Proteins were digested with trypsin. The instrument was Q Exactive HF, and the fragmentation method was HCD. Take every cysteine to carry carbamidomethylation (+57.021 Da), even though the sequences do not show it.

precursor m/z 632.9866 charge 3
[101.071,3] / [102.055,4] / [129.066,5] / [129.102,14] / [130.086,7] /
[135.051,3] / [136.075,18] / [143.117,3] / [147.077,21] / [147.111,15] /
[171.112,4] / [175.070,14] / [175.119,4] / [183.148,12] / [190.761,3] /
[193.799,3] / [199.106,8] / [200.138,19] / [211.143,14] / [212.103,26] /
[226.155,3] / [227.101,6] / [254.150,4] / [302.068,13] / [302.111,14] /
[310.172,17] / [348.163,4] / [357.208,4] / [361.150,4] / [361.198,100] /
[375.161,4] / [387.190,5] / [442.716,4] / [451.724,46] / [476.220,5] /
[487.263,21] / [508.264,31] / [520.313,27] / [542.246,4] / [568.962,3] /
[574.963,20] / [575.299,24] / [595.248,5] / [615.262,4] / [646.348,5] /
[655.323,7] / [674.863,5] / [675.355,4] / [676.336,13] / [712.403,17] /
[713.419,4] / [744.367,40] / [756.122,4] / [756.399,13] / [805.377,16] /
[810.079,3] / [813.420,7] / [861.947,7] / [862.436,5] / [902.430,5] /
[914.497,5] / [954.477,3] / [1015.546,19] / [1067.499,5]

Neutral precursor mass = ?
Neutral mass: 1895.938 Da; formula: (m/z − 1.00728) × 3.

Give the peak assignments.
147.111,y1 +K
487.263,y4 +PGW
712.403,y6 +PK
914.497,y8 +TT
1015.546,y9 +T
646.348,y11(2+) +YI
674.863,y12(2+) +G
756.399,y13(2+) +Y
813.420,y14(2+) +N
861.947,y15(2+) +P
574.963,y15(3+)
175.070,b2 +SS
129.102,y1-H2O
130.086,y1-NH3
147.077,a2
375.161,internal PNY
595.248,internal PNYGY
136.075,imm Y
575.299,y15(3+) iso1

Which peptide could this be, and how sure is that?
1) SSPNYGYITTTPKPGWK (very strong, 99%)